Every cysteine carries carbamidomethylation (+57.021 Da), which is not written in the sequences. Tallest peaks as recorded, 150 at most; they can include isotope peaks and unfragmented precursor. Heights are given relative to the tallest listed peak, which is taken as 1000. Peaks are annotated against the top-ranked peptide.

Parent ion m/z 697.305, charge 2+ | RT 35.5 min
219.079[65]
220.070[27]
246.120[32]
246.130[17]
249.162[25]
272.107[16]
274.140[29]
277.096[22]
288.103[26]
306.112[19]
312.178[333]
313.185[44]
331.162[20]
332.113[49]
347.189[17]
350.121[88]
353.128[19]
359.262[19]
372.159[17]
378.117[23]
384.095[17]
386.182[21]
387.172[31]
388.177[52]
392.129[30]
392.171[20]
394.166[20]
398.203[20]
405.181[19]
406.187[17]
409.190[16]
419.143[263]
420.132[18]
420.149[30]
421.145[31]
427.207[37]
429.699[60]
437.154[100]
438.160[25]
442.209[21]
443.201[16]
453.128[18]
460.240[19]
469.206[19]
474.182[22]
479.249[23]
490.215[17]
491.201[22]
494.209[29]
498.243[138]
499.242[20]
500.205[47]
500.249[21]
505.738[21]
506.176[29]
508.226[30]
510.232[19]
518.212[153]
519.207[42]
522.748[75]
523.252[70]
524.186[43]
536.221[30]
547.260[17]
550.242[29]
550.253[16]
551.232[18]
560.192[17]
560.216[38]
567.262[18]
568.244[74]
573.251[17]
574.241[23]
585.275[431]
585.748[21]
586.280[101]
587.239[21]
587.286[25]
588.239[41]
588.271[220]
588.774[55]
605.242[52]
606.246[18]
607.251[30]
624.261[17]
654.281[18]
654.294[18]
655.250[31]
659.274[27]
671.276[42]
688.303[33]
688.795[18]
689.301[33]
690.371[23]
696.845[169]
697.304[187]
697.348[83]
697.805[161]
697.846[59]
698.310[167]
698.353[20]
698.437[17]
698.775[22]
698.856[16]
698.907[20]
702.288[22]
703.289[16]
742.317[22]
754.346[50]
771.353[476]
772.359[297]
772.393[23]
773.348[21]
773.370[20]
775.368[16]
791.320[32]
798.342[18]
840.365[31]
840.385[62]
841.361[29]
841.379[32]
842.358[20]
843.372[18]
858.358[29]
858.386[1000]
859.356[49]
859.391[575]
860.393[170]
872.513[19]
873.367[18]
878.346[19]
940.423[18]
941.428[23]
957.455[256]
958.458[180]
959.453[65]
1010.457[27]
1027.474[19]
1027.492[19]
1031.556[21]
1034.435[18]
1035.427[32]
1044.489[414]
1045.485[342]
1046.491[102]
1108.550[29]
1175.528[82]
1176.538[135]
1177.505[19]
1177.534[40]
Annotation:
y2 +HR 312.178
y3 +D 427.207
y4 +A 498.243
y5 +S 585.275
y6 +W 771.353
y6++ 386.182
y7 +S 858.386
y7++ 429.699
y8 +V 957.455
y9 +S 1044.489
y9++ 522.748
y10 +M 1175.528
y10++ 588.271
b2 +SM 219.079
b3 +M 350.121
b4 +S 437.154
b5 +V 536.221
y3-H2O 409.190
y5-H2O 567.262
y5-NH3 568.244
y8-NH3 940.423
b3-H2O 332.113
b4-H2O 419.143
b5-H2O 518.212
b6-H2O 605.242
b7-H2O 791.320
a5 508.226
precursor-H2O++ 688.303
precursor-NH3++ 688.795
precursor++ 697.304
int SVS 274.140
int MSVS 405.181
y2 13C 313.185
b4-H2O 13C 420.149
b4 13C 438.160
y4 13C 499.242
y9++ 13C 523.252
y5 13C 586.280
y5 13C2 587.286
y10++ 13C 588.774
b6-H2O 13C 606.246
precursor++ 13C 697.805
precursor++ 13C2 698.310
y6 13C 772.359
y7 13C 859.391
y7 13C2 860.393
y8 13C 958.458
y8 13C2 959.453
y9 13C 1045.485
y9 13C2 1046.491
Proposed peptide: SMMSVSWSADHR
Match confidence: 99%
Theoretical neutral mass: 1392.5915 Da
Matched intensity: 72%
Bonds covered: 9 of 11
Order not shown by the fragments: S1-M2, H11-R12

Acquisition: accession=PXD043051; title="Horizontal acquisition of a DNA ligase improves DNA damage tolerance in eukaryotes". Sampled organism(s): Adineta vaga. Conditions of this sample: material: whole animal soluble protein extract. The protease used was trypsin. Spectrometer: timsTOF Pro.